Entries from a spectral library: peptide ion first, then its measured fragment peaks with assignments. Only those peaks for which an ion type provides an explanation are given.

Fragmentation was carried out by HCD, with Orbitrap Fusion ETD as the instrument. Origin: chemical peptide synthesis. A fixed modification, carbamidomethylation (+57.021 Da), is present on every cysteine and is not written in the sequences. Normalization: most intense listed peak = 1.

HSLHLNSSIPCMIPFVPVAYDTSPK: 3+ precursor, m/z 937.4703
120.080	0.074 [immonium F]
129.102	0.039 [y1-H2O]
136.076	0.128 [immonium Y]
217.134	0.169 [MI-CO internal]
230.095	0.156 [PC-CO internal]
244.166	0.054 [y2]
245.128	0.366 [MI internal]
258.090	0.434 [PC internal]
268.161	0.050 [PVA internal]
344.197	0.166 [PFV internal]
389.130	0.457 [PCM internal]
429.714	0.068 [b8-H2O^2+]
432.249	0.042 [y4]
438.720	0.071 [b8^2+]
486.257	0.147 [b9-H2O^2+]
489.255	0.044 [y9^2+]
495.261	0.121 [b9^2+]
502.215	0.199 [IPCM internal]
546.258	0.059 [PVAYD internal]
547.280	0.050 [y5]
588.329	0.056 [b5]
623.800	0.280 [b11^2+]
689.318	0.157 [b12^2+]
702.365	0.045 [b6]
710.340	0.053 [y6]
711.333	0.043 [y6 13C]
781.373	0.131 [y7]
858.421	0.147 [b8-H2O]
876.433	0.162 [b8]
961.515	0.051 [a9]
971.500	0.423 [b9-H2O]
977.493	0.834 [y9]
989.516	0.681 [b9]
1076.559	0.125 [y10]
1077.545	0.051 [y10 13C]
1246.585	0.042 [b11]
1320.684	1.000 [y12]
1377.631	0.056 [b12]
1490.713	0.141 [b13]
Estimated confidence: confident, 99%

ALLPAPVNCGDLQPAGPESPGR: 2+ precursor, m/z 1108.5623
141.102	0.039 [PA-CO internal]
157.133	0.088 [a2]
169.097	0.085 [PA internal]
169.133	0.052 [PV-CO internal]
175.119	0.020 [y1]
185.128	0.196 [b2]
197.128	0.033 [PV internal]
211.144	0.038 [LP internal]
266.149	0.032 [PAP internal]
282.181	0.067 [LPA internal]
298.212	0.088 [b3]
311.171	0.069 [PVN internal]
324.230	0.025 [LLP internal]
329.193	0.150 [y3]
365.218	0.081 [PAPV internal]
395.264	0.048 [b4]
416.225	0.130 [y4]
438.308	0.026 [a5]
447.127	0.020 [NCGD internal]
466.302	0.036 [b5]
471.206	0.023 [PVNC internal]
479.260	0.045 [PAPVN internal]
639.293	0.023 [PAPVNC internal]
642.321	0.126 [y6]
699.341	0.203 [y7]
770.378	0.043 [y8]
777.849	0.018 [y15^2+]
850.409	0.027 [y9-NH3]
867.431	1.000 [y9]
875.912	0.336 [y17^2+]
911.431	0.045 [y18^2+]
951.442	0.027 [y19-NH3^2+]
959.959	0.311 [y19^2+]
960.457	0.427 [y19^2+ 13C]
978.461	0.039 [y10-NH3]
995.489	0.120 [y10]
1016.501	0.079 [y20^2+]
1016.999	0.114 [y20^2+ 13C]
1223.602	0.032 [y12]
1280.623	0.105 [y13]
1440.648	0.078 [y14]
1554.703	0.098 [y15]
1750.820	0.100 [y17]
1918.916	0.029 [y19]
Estimated confidence: confident, 99%

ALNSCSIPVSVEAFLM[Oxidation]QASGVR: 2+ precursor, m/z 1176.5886
157.133	0.087 [a2]
175.118	0.125 [y1]
185.128	0.282 [b2]
299.170	0.614 [b3]
344.101	0.116 [NSC-H2O internal]
362.111	0.191 [NSC internal]
368.190	0.092 [b4-H2O]
386.203	0.402 [b4]
489.277	0.101 [y5]
546.233	0.125 [b5]
615.258	0.298 [b6-H2O]
616.245	0.326 [b6-NH3]
617.335	0.175 [y6]
633.266	0.299 [b6]
700.362	0.230 [y7-CH4SO]
728.340	0.217 [b7-H2O]
729.329	0.296 [b7-NH3]
764.364	0.095 [y7]
877.452	0.130 [y8]
1160.598	0.232 [y11-CH4SO]
1224.603	0.234 [y11]
1225.603	0.270 [y11 13C]
1346.693	0.100 [y13-CH4SO]
1410.709	0.243 [y13]
1542.838	0.876 [y15-CH4SO]
1606.828	1.000 [y15]
Estimated confidence: confident, 99%